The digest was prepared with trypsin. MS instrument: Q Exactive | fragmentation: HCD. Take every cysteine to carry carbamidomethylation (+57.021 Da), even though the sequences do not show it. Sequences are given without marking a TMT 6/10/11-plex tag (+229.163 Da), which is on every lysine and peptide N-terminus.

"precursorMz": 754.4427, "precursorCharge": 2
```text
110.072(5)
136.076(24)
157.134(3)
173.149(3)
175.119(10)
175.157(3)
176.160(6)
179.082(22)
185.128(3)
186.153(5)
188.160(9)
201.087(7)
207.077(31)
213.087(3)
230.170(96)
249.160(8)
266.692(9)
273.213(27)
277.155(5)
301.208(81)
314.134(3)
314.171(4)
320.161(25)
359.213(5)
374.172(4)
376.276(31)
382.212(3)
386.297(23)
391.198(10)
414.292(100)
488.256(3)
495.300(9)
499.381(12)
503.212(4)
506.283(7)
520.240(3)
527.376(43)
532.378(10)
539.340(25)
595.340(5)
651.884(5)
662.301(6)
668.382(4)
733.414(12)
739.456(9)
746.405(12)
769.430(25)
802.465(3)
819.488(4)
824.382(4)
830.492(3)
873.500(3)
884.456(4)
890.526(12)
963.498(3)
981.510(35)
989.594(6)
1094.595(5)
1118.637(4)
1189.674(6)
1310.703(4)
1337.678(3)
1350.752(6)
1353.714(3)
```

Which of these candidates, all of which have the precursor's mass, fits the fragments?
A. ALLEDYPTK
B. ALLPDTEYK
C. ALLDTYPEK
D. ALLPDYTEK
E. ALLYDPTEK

Candidate B: ALLPDTEYK.

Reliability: 0.99
Peak identities: b2 (414.292) | intact tag (230.170) | b1 (301.208) | b3 (527.376) | y6 (981.510) | y1 (376.276) | a1 (273.213) | y4 (769.430) | y2 (539.340) | Imm-Y (136.076) | a2 (386.297) | a3 (499.381) | b5 (739.456) | y8-18 (1189.674) | y8-18(2+) (595.340) | y7 (1094.595) | y3 (668.382) | y5 (884.456) | internal PDT (314.134) | internal PD (213.087) | y6-18 (963.498)